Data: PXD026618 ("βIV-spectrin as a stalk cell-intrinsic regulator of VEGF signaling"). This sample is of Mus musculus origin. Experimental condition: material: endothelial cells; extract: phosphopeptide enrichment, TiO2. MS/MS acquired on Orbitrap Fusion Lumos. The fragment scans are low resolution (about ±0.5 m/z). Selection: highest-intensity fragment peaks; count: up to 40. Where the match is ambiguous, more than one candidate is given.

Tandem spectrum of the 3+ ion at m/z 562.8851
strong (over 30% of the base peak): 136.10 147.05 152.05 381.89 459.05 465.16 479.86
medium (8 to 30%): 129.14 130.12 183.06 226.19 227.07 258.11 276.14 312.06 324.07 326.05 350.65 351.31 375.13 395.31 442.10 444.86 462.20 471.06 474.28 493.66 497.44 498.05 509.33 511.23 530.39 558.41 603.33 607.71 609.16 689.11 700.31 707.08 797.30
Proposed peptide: RS(+79.97)S(+79.97)SELS(+79.97)PEVVEK
Confidence: moderate
Other contenders: RS(+79.97)SS(+79.97)ELS(+79.97)PEVVEK, very low; RSS(+79.97)S(+79.97)ELS(+79.97)PEVVEK, very low
The site of the modification is ambiguous.
Precursor neutral mass: 1685.633 Da
Fragment matches for the leading candidate:
147.05: y1
276.14: y2
375.13: y3
474.28: y4
603.33: y5
700.31: y6
350.65: y6^2
324.07: b2
707.08: b5
258.11: y2-H2O
226.19: b2-H3PO4
609.16: b5-H3PO4
689.11: b5-H2O
493.66: b8-H3PO4^2
558.41: b9-H3PO4^2
129.14: a1 or y1-H2O
530.39: parent-H3PO4^3